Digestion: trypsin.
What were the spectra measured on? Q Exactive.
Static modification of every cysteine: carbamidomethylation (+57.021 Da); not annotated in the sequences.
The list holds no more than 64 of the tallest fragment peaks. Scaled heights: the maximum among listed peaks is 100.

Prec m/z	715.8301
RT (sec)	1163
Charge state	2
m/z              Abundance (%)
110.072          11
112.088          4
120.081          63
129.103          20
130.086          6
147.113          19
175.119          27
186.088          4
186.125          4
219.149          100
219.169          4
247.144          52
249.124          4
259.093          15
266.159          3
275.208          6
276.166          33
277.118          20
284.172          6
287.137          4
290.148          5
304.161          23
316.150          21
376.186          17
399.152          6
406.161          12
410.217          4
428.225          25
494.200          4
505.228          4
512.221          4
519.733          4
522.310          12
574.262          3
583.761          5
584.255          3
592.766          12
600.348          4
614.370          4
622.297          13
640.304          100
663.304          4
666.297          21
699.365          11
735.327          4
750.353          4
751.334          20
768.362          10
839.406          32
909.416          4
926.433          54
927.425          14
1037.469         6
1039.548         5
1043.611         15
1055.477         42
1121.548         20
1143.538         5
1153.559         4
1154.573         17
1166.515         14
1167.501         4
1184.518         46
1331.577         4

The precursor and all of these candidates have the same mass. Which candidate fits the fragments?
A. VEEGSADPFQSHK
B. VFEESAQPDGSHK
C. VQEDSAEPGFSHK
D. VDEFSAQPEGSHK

The answer is B, VFEESAQPDGSHK. Number of matched b and y ions: 4 for A, 16 for B, 4 for C and 5 for D.

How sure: firm
Peak assignments: 110.072 [imm. H]; 120.081 [imm. F]; 129.103 [y1-H2O]; 130.086 [y1-NH3]; 147.113 [y1]; 219.149 [a2]; 247.144 [b2]; 249.124 [internal FE-CO]; 259.093 [internal EE]; 266.159 [y2-H2O]; 277.118 [internal FE]; 284.172 [y2]; 287.137 [internal SAQ]; 376.186 [b3]; 406.161 [internal FEE]; 410.217 [y4-H2O]; 428.225 [y4]; 494.200 [internal PDGSH]; 505.228 [b4]; 519.733 [y10-NH3(2+)]; 583.761 [y11-H2O(2+)]; 584.255 [y11-NH3(2+)]; 592.766 [y11(2+)]; 622.297 [y6-H2O]; 640.304 [y6]; 663.304 [b6]; 666.297 [y12(2+)]; 750.353 [y7-H2O]; 751.334 [y7-NH3]; 768.362 [y7]; 839.406 [y8]; 909.416 [y9-NH3]; 926.433 [y9]; 1037.469 [y10-H2O]; 1055.477 [y10]; 1166.515 [y11-H2O]; 1167.501 [y11-NH3]; 1184.518 [y11]; 1331.577 [y12]